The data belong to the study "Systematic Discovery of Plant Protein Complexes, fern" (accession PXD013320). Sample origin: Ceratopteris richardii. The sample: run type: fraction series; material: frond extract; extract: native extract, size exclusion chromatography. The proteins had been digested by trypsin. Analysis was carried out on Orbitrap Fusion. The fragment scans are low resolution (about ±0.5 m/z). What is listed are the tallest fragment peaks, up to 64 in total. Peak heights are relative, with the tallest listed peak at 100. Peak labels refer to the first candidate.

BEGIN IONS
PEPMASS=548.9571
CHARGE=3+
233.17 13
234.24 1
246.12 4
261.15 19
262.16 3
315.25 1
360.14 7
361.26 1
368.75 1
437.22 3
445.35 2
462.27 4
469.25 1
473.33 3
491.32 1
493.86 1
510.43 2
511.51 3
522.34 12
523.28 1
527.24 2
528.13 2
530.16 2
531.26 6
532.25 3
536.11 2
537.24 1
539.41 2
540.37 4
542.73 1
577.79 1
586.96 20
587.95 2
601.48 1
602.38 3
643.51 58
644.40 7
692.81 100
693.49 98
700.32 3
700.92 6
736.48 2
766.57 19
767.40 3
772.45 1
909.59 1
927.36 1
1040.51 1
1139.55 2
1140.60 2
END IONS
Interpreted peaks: 246.12 (y2 +AR), 437.22 (y7++), 522.34 (y9++ +GL), 586.96 (y10++ +E), 643.51 (y11++ +I), 692.81 (y12++ +V), 462.27 (y12+++), 766.57 (y13++ +F), 511.51 (y13+++), 261.15 (b2 +IF), 360.14 (b3 +V), 473.33 (b4 +I), 602.38 (b5 +E), 772.45 (b7 +GL), 700.32 (b12++), 233.17 (a2)
Interpretation: IFVIEGLHPMFDAR (99%)
Modified residues: none; Calculated mass: 1643.8494 Da; Share of listed intensity explained: 62%; Bond coverage: 7 of 13; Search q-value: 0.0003; Protein: Phosphoribulokinase (KP509_37G044300, A0A8T2Q8H4); Position in protein: 183-196; Residues whose order the peaks leave open: G6-L7, H8-D12, A13-R14